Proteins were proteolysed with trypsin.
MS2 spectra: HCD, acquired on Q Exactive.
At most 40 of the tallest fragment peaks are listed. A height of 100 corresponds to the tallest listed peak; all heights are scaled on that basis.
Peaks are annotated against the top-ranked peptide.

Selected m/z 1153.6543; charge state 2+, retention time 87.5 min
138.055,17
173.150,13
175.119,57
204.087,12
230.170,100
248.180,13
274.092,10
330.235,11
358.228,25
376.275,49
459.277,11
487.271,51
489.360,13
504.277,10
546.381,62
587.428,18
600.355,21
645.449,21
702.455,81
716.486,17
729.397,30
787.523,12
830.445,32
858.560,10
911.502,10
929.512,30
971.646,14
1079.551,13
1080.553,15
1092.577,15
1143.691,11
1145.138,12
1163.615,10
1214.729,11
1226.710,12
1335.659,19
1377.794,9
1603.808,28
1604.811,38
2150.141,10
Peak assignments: y1 376.275; y2 489.360; y3 546.381; y4 645.449; y5 716.486; y6 787.523; y7 858.560; y8 971.646; y10 1143.691; y11 1214.729; y12 1377.794; b1 358.228; b2 487.271; b3 600.355; b4 729.397; b5 830.445; b6 929.512; b7 1092.577; b8 1163.615; b10 1335.659; b6-H2O 911.502; a1 330.235; a2 459.277; prec-NH3++ 1145.138; whole tag 230.170
Match: (tmt)-QEIETVYAGDIAAAVGLK(tmt) [99%]
Molecular formula: C98[13C]8H174N22[15N]2O32 | Calculated mass: 2305.2935 Da | Error: +0.2 ppm | Matched intensity: 64% | Backbone bonds with an ion: 16 of 17 | Neutral mass: 2305.294 Da